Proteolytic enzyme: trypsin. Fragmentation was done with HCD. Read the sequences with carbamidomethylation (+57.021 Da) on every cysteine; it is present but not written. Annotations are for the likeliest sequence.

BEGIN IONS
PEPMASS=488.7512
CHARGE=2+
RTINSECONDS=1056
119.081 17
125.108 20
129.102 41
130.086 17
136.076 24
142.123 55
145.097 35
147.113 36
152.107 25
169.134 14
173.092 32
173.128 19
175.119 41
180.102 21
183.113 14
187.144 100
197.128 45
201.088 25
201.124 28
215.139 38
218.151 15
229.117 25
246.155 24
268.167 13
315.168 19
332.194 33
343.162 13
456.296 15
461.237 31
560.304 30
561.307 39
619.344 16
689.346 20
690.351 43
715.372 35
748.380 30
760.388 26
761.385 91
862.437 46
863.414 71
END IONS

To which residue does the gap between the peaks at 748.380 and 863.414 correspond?
Taking the difference yields 115.034, in agreement with aspartate (D), residue mass 115.027.

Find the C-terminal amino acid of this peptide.
It is lysine (K).

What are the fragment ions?
y8 863.414
y1-H2O 129.102
y1 147.113
y7 748.380
a2 201.124
b2 229.117
y1-NH3 130.086
y6 619.344

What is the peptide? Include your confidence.
IDENTGSIK (confidence 0.99)

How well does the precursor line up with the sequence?
Referenced to the computed m/z of 488.7509, the error is +0.6 ppm.

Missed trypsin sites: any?
None present.